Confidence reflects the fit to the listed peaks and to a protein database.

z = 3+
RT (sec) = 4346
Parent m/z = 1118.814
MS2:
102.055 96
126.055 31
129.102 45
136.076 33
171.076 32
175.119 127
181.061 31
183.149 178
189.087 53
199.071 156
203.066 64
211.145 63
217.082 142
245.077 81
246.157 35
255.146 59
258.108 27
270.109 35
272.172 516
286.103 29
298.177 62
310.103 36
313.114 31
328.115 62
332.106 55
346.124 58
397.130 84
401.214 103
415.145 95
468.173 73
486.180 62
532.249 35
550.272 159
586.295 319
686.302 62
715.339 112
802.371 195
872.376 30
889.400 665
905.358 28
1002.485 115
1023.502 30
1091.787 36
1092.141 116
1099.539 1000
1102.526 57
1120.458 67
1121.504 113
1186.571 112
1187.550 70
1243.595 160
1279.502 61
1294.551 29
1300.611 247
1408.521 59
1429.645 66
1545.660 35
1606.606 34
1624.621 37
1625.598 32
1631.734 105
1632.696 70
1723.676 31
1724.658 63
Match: ESESALM[Oxidation]EDRDESEVSDEGGSPISSEGQEPR (confidence 0.99)
PTMs: oxidation on M7
Molecular formula: C131H208N38O63S
Theoretical neutral mass: 3353.3961 Da
Share of listed intensity explained: 77%
Cleavages seen: 17 of 30
Protein: Cyclin-G-associated kinase (GAK, O14976)
Location: 814-844
Order taken from the database: E1-S2, S4-D11, E12-E14, V15-D17, G27-Q28
Fragment ions:
175.119 y1
272.172 y2
401.214 y3
586.295 y5
715.339 y6
802.371 y7
889.400 y8
1002.485 y9
1099.539 y10
550.272 y10++
1186.571 y11
1243.595 y12
1300.611 y13
1429.645 y14
217.082 b2
346.124 b3
1279.502 b11
1624.621 b14
255.146 y2-NH3
872.376 y8-NH3
199.071 b2-H2O
328.115 b3-H2O
415.145 b4-H2O
486.180 b5-H2O
1606.606 b14-H2O
102.055 a1
189.087 a2
183.149 internal PI-CO
203.066 internal SD
211.145 internal PI
245.077 internal ED
258.108 internal QE
298.177 internal SPI

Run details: The sample was taken from Homo sapiens. The sample: material: breast tumour tissue (FFPE) spiked with super-SILAC mix. The peptides result from digestion with trypsin. Fragmentation used: HCD.